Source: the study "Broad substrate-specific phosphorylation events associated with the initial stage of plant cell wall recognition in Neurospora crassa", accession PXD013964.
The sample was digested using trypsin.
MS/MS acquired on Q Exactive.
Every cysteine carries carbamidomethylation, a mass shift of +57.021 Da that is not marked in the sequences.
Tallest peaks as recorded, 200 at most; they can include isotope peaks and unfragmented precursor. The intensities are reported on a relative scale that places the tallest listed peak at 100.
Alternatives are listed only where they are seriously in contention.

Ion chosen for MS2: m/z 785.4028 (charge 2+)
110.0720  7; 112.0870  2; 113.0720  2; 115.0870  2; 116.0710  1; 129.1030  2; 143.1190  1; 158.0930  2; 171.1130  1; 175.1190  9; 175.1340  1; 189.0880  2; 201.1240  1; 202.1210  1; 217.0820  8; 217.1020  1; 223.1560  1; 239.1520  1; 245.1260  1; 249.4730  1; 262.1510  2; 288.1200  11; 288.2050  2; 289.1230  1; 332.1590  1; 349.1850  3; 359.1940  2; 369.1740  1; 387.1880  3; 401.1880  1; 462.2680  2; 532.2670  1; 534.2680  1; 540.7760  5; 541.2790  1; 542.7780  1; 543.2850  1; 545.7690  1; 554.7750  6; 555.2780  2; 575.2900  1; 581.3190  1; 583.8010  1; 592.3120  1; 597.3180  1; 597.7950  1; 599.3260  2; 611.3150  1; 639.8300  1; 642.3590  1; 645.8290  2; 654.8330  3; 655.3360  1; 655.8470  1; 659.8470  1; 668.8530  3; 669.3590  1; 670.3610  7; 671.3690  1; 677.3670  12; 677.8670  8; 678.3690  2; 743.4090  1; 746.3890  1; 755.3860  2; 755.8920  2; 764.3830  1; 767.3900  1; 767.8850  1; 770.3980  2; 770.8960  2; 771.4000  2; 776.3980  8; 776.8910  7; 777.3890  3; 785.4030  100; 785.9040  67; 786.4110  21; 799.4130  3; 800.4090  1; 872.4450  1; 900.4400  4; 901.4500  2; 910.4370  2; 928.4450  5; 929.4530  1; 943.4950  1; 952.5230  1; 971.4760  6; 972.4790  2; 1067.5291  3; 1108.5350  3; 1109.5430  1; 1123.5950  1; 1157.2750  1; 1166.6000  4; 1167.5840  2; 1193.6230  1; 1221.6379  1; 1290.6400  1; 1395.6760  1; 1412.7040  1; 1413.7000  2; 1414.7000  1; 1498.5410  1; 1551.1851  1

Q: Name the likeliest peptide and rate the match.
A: SEAVVREEAHLSSR
Probability: 0.99

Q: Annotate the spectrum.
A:
785.40 → precursor(2+)
785.90 → precursor(2+)+i
786.41 → precursor(2+)+2i
677.37 → y12(2+)
288.12 → b3
175.12 → y1
677.87 → y12(2+)+i
776.40 → precursor-H2O(2+)
217.08 → b2
110.07 → imm H
670.36 → y6
554.78 → b10(2+)
971.48 → b9
928.45 → y8
1166.60 → y10-NH3
900.44 → b8
1108.54 → b10
387.19 → b4
1067.53 → y9-NH3
799.41 → y7
668.85 → y12-NH3(2+)
654.83 → b12(2+)
349.19 → y3
972.48 → b9+i
359.19 → a4
599.33 → y5
462.27 → y4
555.28 → b10(2+)+i
910.44 → y8-H2O
112.09 → imm R-NH3
901.45 → b8+i
262.15 → y2
158.09 → y1-NH3
189.09 → a2
645.83 → b12-H2O(2+)
678.37 → y12(2+)+2i
671.37 → y6+i
642.36 → b6
332.16 → y3-NH3
245.13 → y2-NH3
929.45 → y8+i
171.11 → int AV
1221.64 → b11
611.32 → b11(2+)
669.36 → y12-NH3(2+)+i
872.45 → a8
289.12 → b3+i
1395.68 → b13
545.77 → b10-H2O(2+)
800.41 → y7+i
583.80 → y10-NH3(2+)
1109.54 → b10+i
534.27 → y9-NH3(2+)
655.34 → b12(2+)+i
1290.64 → b12-H2O
369.17 → b4-H2O
592.31 → y10(2+)
1193.62 → a11
143.12 → int AV-CO
542.78 → y9(2+)
581.32 → y5-H2O
201.12 → int LS

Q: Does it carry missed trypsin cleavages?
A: 1, C-terminal to R6.

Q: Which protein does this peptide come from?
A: Large ribosomal subunit protein uL22 (rpl-17, Q9HE25), residues 160 to 173.